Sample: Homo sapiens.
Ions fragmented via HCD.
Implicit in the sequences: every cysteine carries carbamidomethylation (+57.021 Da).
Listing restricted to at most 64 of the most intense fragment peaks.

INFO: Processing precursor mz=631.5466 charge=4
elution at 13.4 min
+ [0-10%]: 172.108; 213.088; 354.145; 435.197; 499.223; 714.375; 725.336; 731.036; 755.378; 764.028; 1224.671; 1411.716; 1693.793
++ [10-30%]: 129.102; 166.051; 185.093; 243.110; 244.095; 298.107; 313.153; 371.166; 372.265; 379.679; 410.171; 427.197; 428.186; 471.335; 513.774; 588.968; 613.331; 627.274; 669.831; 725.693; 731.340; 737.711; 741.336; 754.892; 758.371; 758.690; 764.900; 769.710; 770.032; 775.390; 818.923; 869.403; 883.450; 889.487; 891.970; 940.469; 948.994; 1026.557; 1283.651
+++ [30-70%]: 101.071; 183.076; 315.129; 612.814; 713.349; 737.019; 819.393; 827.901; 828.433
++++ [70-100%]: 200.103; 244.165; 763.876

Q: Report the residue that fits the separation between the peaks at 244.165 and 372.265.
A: With a residue mass of 128.095, lysine (K) matches the gap of 128.100.

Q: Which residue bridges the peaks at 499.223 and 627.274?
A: The gap amounts to 128.051; the matching residue is glutamine (Q) at residue mass 128.059.

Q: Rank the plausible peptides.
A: AQDPSQNQQTSNPTHSSEDVKPK
Chance of being right: 99%
Alternative assignments: none

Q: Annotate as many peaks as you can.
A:
101.071 imm. Q
129.102 y1-18
172.108 a2
183.076 b2-17
185.093 int PS
200.103 b2
213.088 int DP
243.110 int QN
244.095 int QD
244.165 y2
298.107 b3-17
315.129 b3
371.166 int QNQ
372.265 y3
471.335 y4
499.223 b5
612.814 y11^2+
627.274 b6
669.831 y12^2+
713.349 y13^2+
737.019 y20^3+
763.876 y14^2+
819.393 y15-17^2+
827.901 y15^2+

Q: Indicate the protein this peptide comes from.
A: LIM and calponin homology domains-containing protein 1 (LIMCH1, Q9UPQ0), residues 937 to 959.

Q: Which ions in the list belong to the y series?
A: y2, y3, y4, y11, y12, y13, y14, y15 and y20.

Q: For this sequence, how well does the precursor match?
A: The computed m/z is 631.5481; the error is therefore -2.4 ppm.